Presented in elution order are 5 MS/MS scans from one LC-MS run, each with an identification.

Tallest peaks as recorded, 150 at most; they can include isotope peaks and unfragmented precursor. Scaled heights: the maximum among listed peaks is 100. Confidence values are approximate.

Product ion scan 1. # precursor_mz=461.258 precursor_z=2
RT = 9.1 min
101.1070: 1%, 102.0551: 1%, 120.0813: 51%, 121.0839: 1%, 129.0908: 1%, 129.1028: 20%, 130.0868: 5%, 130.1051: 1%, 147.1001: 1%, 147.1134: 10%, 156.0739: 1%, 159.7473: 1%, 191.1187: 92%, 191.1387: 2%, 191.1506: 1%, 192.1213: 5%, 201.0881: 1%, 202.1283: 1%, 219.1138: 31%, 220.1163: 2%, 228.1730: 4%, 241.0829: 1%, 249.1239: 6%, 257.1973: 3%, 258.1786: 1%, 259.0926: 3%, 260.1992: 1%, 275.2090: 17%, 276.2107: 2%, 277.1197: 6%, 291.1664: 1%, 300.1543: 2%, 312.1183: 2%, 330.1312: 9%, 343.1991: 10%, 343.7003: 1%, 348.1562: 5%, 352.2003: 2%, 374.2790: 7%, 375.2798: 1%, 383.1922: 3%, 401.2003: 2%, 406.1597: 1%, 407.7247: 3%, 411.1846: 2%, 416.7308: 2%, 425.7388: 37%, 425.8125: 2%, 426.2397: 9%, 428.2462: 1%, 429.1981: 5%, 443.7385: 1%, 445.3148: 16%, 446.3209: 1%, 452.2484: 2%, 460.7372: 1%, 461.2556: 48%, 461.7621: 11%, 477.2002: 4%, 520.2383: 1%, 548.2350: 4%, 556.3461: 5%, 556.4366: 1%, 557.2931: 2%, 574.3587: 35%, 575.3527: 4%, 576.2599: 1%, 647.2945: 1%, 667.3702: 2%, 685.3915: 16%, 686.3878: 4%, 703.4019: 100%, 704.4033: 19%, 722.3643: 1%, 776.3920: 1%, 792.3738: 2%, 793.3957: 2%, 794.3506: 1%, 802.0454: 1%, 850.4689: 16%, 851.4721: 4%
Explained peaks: 147.1134 y1 +K, 275.2090 y2 +K, 374.2790 y3 +V, 445.3148 y4 +A, 574.3587 y5 +E, 703.4019 y6 +E, 352.2003 y6++, 850.4689 y7 +F, 425.7388 y7++, 219.1138 b2 +AF, 348.1562 b3 +E, 477.2002 b4 +E, 548.2350 b5 +A, 129.1028 y1-H2O, 130.0868 y1-NH3, 257.1973 y2-H2O, 556.3461 y5-H2O, 685.3915 y6-H2O, 343.1991 y6-H2O++, 416.7308 y7-H2O++, 191.1187 a2, 520.2383 a5, 452.2484 prec-H2O++, 461.2556 prec++, 201.0881 int EA, 228.1730 int VK, 241.0829 int EE-H2O, 249.1239 int FE-CO, 259.0926 int EE, 277.1197 int FE, 300.1543 int EAV, 312.1183 int EEA-H2O, 330.1312 int EEA, 406.1597 int FEE, 429.1981 int EEAV, 101.1070 imm K, 102.0551 imm E, 120.0813 imm F, 121.0839 imm F M+1, 130.1051 y1-H2O M+1, 192.1213 a2 M+1, 220.1163 b2 M+1, 276.2107 y2 M+1, 343.7003 y6-H2O++ M+1, 375.2798 y3 M+1, 426.2397 y7++ M+1, 446.3209 y4 M+1, 704.4033 y6 M+1, 851.4721 y7 M+1
Best candidate: AFEEAVKK
Estimated probability: 0.99
Could also be: none
Formula: C42H68N10O13
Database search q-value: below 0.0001

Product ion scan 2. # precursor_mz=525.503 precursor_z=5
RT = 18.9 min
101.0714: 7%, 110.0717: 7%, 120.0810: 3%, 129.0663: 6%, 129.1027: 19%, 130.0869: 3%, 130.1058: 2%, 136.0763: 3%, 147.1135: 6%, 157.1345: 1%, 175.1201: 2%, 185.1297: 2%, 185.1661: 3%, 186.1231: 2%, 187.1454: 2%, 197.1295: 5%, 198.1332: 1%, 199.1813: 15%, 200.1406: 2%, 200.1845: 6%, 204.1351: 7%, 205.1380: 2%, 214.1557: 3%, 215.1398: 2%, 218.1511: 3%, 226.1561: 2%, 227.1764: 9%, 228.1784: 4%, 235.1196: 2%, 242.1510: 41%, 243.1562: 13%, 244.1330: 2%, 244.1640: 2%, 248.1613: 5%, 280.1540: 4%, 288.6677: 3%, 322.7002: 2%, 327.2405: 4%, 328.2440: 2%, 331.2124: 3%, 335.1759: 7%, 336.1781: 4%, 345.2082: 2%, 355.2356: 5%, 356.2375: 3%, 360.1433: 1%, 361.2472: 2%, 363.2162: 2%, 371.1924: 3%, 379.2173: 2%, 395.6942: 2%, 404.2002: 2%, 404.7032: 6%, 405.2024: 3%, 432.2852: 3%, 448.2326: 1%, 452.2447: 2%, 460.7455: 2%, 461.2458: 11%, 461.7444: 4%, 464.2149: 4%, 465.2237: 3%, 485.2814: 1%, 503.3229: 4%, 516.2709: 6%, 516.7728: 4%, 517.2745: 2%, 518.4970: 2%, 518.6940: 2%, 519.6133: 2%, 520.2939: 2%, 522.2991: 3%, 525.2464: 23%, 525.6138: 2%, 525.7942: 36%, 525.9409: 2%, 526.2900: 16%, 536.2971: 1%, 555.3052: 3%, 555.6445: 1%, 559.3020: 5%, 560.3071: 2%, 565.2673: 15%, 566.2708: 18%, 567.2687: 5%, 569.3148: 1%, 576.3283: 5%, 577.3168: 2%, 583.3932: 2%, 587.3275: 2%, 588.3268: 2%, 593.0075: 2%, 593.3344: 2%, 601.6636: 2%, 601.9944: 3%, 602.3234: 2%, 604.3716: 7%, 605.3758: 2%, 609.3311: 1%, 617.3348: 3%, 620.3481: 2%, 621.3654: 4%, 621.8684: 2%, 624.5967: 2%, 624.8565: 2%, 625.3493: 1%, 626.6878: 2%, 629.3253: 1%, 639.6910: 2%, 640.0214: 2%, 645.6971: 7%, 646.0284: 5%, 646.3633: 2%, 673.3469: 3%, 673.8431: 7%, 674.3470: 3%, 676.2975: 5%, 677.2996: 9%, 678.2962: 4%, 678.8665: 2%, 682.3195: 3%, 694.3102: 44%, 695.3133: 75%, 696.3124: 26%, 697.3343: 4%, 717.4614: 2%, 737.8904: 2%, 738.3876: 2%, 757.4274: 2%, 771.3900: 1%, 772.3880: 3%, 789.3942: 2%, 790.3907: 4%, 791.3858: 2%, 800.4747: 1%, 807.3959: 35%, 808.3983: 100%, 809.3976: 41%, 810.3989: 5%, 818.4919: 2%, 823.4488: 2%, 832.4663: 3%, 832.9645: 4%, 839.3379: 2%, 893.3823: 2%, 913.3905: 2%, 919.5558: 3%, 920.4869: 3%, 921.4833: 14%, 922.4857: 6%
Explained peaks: 147.1135 y1 +K, 248.1613 y2 +T, 361.2472 y3 +I, 432.2852 y4 +A, 503.3229 y5 +A, 604.3716 y6 +T, 717.4614 y7 +L, 818.4919 y8 +T, 919.5558 y9 +T, 621.3654 y12++ +HGK, 536.2971 y15+++ +HID, 832.4663 y16++ +G, 555.3052 y16+++, 593.0075 y17+++ +I, 626.6878 y18+++ +T, 645.6971 y19+++ +G, 226.1561 b2 +KP, 363.2162 b3 +H, 576.3283 b5 +VN, 288.6677 b5++, 345.2082 b6++ +I, 129.1027 y1-H2O, 130.0869 y1-NH3, 823.4488 y16-H2O++, 559.3020 b5-NH3, 280.1540 b5-NH3++, 569.3148 b11-NH3++, 110.0717 imm H, 130.1058 y1-H2O M+1, 555.6445 y16+++ M+1, 560.3071 b5-NH3 M+1, 605.3758 y6 M+1, 621.8684 y12++ M+1, 646.0284 y19+++ M+1, 646.3633 y19+++ M+2, 832.9645 y16++ M+1
Best candidate: KPHVNIGTIGHIDHGKTTLTAAITK
Estimated probability: 0.90
Could also be: none
Formula: C116H195N35O34
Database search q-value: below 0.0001
Likely also present: GAIIETEMGK (2+, m/z 524.77): 129.0663 b2, 204.1351 y2, 242.1510 b3, 335.1759 y3, 355.2356 b4, 565.2673 y5, 694.3102 y6, 807.3959 y7, 920.4869 y8

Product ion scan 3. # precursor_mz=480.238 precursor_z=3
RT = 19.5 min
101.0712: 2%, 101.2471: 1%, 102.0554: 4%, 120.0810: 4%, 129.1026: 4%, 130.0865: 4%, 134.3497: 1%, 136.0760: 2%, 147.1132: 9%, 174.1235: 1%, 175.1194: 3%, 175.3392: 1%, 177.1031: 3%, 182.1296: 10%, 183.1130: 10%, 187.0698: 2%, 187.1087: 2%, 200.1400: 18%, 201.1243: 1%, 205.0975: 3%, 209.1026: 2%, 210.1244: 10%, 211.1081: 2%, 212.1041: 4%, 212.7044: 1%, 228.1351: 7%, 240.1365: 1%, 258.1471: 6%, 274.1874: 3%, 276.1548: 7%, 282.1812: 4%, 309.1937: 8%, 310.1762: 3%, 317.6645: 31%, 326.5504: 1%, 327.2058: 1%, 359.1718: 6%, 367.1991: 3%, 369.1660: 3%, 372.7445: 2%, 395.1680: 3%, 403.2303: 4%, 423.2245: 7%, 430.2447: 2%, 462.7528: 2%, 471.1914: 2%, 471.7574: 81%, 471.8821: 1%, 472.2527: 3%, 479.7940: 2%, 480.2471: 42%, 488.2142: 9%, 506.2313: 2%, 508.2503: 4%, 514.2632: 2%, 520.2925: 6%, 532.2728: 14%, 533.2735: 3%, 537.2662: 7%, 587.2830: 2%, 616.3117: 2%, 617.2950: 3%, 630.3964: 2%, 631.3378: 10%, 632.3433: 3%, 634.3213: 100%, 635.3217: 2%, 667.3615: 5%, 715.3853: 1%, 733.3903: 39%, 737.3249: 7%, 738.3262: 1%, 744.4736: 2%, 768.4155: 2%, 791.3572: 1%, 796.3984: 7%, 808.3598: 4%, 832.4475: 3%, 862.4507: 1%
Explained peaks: 175.1194 y1 +R, 274.1874 y2 +V, 403.2303 y3 +E, 532.2728 y4 +E, 631.3378 y5 +V, 209.1026 b2 +AH, 395.1680 b4 +DA, 508.2503 b5 +I, 737.3249 b7 +ND, 369.1660 b7++, 808.3598 b8 +A, 514.2632 y4-H2O, 102.0554 imm E, 533.2735 y4 M+1, 632.3433 y5 M+1, 738.3262 b7 M+1
Best candidate: AHDAINDAVEEVR
Estimated probability: 0.90
Could also be: none
Formula: C59H95N19O23
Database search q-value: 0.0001
Likely also present: QVVPNFEK (2+, m/z 480.76): 147.1132 y1, 228.1351 b2, 276.1548 y2, 327.2058 b3, 423.2245 y3, 537.2662 y4, 634.3213 y5, 733.3903 y6

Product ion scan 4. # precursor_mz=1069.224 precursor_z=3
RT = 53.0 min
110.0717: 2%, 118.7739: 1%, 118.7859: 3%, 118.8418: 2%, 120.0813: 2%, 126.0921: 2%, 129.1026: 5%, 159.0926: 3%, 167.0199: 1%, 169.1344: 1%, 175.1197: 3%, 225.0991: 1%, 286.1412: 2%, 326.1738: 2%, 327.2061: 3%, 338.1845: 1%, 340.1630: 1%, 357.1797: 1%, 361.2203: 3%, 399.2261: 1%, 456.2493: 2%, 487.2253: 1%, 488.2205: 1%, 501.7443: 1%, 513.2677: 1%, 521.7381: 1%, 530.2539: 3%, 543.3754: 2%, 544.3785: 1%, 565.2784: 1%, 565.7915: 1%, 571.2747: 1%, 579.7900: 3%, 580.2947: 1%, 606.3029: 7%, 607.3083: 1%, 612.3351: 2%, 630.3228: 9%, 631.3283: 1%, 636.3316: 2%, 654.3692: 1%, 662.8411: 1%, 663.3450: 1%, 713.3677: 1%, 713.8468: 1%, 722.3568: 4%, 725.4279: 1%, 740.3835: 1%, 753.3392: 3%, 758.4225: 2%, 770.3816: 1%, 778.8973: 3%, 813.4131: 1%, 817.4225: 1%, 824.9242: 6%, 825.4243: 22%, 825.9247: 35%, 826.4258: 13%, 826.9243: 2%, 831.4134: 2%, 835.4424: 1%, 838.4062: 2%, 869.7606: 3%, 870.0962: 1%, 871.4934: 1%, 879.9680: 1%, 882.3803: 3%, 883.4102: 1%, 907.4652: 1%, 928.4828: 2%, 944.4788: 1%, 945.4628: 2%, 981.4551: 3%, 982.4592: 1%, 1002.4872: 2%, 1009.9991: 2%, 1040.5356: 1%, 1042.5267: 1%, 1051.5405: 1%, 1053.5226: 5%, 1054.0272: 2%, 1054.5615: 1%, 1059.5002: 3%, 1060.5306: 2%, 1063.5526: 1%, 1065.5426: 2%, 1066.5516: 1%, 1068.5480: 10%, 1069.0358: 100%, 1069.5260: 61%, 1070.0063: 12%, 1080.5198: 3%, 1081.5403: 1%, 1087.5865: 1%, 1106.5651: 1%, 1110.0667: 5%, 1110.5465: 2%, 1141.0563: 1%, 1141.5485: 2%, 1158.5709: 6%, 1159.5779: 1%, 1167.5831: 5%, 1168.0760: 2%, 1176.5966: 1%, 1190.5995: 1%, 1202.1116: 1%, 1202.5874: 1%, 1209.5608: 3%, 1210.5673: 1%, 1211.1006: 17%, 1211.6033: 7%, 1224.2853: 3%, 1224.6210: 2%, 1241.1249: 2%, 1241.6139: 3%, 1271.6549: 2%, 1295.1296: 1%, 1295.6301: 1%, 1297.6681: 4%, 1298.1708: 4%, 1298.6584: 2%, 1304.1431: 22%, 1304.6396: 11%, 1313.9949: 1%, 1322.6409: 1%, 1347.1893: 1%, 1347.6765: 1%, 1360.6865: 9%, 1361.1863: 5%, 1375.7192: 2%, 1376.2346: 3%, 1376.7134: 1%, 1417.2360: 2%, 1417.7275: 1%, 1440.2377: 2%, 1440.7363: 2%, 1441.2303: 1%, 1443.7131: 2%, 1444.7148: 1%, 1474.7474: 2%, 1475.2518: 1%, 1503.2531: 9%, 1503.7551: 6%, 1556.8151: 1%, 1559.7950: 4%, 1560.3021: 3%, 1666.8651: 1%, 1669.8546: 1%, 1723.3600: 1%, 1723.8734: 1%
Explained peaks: 175.1197 y1 +R, 565.2784 y4 +QFD, 753.3392 y6 +GM, 882.3803 y7 +E, 981.4551 y8 +V, 1080.5198 y9 +V, 1209.5608 y10 +E, 1322.6409 y11 +L, 1141.0563 y20++, 1190.5995 y21++ +V, 1241.1249 y22++ +T, 1297.6681 y23++ +I, 1347.1893 y24++ +V, 1375.7192 y25++ +G, 1440.2377 y26++ +E, 327.2061 b3 +VGK(ac), 456.2493 b4 +E, 513.2677 b5 +G, 612.3351 b6 +V, 725.4279 b7 +I, 1063.5526 b20++, 1054.5615 b20-H2O++, 129.1026 a2, 120.0813 imm F, 126.0921 imm K(ac)-NH3, 982.4592 y8 M+1, 1141.5485 y20++ M+1, 1210.5673 y10 M+1, 1298.1708 y23++ M+1, 1440.7363 y26++ M+1, 1441.2303 y26++ M+2
Best candidate: VGK(ac)EGVITVEEAKGLETTLEVVEGMQFDR
Estimated probability: 0.85
Could also be: (ac)-VGKEGVITVEEAKGLETTLEVVEGMQFDR (prob. 0.15)
Formula: C139H229N35O49S
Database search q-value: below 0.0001
Likely also present: HSIGPNPQNGGVIGDLLWSDLSMEWRDTLSELKPGDVSR (4+, m/z 1069.79): 225.0991 b2, 338.1845 b3, 361.2203 y3, 606.3029 b6, 630.3228 y6, 758.4225 y7, 831.4134 b8, 945.4628 b9, 1002.4872 b10, 1059.5002 b11, 1087.5865 y10, 1158.5709 b12, 1271.6549 b13, 1443.7131 b15

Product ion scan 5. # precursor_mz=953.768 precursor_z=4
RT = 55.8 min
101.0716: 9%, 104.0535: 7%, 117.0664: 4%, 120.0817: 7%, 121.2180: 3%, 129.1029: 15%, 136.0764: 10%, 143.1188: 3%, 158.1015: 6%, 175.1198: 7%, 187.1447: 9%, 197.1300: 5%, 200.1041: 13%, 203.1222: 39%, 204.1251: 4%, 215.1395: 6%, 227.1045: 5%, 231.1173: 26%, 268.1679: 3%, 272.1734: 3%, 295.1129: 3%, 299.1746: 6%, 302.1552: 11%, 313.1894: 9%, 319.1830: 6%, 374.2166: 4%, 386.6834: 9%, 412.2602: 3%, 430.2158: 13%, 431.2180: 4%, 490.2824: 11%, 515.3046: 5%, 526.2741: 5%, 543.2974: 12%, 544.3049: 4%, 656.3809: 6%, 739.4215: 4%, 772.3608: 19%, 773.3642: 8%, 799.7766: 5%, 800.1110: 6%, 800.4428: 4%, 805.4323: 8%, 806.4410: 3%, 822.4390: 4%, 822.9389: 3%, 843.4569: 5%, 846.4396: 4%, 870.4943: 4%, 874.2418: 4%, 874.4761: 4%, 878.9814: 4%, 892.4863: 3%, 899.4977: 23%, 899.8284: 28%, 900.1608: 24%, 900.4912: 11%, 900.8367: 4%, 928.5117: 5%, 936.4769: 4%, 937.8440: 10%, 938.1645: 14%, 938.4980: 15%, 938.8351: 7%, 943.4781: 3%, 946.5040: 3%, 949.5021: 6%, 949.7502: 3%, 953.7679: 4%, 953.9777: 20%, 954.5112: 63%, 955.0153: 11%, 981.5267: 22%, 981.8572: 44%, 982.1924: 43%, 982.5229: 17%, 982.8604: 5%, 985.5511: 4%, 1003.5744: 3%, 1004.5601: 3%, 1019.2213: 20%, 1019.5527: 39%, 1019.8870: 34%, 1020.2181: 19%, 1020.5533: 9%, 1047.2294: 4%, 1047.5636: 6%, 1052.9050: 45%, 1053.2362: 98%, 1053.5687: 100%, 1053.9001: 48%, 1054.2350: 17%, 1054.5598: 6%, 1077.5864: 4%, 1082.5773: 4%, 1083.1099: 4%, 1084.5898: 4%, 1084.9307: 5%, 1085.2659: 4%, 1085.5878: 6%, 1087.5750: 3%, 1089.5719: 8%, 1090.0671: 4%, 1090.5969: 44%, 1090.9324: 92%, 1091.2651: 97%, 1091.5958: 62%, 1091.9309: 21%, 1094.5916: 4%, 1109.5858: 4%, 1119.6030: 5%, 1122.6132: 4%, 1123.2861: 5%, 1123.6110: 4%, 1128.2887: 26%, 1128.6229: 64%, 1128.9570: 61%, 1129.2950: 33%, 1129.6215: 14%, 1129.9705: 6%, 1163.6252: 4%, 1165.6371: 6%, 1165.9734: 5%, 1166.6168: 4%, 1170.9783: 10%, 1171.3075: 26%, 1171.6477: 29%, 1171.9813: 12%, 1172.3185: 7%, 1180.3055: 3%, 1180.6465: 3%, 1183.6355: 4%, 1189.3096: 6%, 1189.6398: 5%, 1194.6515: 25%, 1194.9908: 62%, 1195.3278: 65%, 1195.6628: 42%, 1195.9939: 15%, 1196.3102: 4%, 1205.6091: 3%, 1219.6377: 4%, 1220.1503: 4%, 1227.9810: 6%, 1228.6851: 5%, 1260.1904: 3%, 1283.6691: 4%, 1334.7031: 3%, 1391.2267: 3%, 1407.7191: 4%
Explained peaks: 175.1198 y1 +R, 490.2824 y4 +MAL, 805.4323 y7 +SID, 822.4390 y15++, 878.9814 y16++ +I, 928.5117 y17++ +V, 1077.5864 y20++ +GQL, 799.7766 y22+++ +SR, 899.4977 y25+++ +GLE, 937.8440 y26+++ +D, 981.5267 y27+++ +M, 1019.2213 y28+++ +L, 1052.9050 y29+++ +T, 1090.5969 y30+++ +L, 1128.2887 y31+++ +L, 1170.9783 y32+++ +Q, 1194.6515 y33+++ +A, 231.1173 b2 +MV, 302.1552 b3 +A, 430.2158 b4 +Q, 543.2974 b5 +L, 656.3809 b6 +L, 526.2741 b5-NH3, 739.4215 b7-H2O, 203.1222 a2, 515.3046 a5, 949.5021 prec-NH3++++, 953.7679 prec++++, 299.1746 int VAQ, 313.1894 int AQL, 412.2602 int VAQL, 101.0716 imm Q, 104.0535 imm M, 204.1251 a2 M+1, 431.2180 b4 M+1, 544.3049 b5 M+1, 800.1110 y22+++ M+1, 800.4428 y22+++ M+2, 806.4410 y7 M+1, 822.9389 y15++ M+1, 899.8284 y25+++ M+1, 900.1608 y25+++ M+2, 900.4912 y25+++ M+3, 949.7502 prec-NH3++++ M+1, 981.8572 y27+++ M+1, 982.1924 y27+++ M+2, 982.5229 y27+++ M+3, 1019.5527 y28+++ M+1, 1019.8870 y28+++ M+2, 1020.2181 y28+++ M+3, 1053.2362 y29+++ M+1, 1053.5687 y29+++ M+2, 1053.9001 y29+++ M+3, 1090.9324 y30+++ M+1, 1091.2651 y30+++ M+2, 1091.5958 y30+++ M+3, 1128.6229 y31+++ M+1, 1128.9570 y31+++ M+2, 1129.2950 y31+++ M+3, 1171.3075 y32+++ M+1, 1171.6477 y32+++ M+2, 1171.9813 y32+++ M+3, 1194.9908 y33+++ M+1, 1195.3278 y33+++ M+2, 1195.6628 y33+++ M+3
Best candidate: MVAQLLTLMDGLESRGQLVILAATNRPDSIDMALR
Estimated probability: 0.99
Could also be: none
Formula: C163H283N47O51S3
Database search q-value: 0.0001

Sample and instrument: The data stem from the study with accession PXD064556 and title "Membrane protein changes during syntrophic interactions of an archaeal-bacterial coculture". The study's record names Nitratidesulfovibrio vulgaris str. Hildenborough and Methanococcus maripaludis S2. Conditions of this sample: material: whole cells; medium: CCMA medium, anaerobic, 37 °C; time: stationary phase. Proteins were digested with trypsin. Which instrument and fragmentation? Orbitrap Exploris 480 and HCD.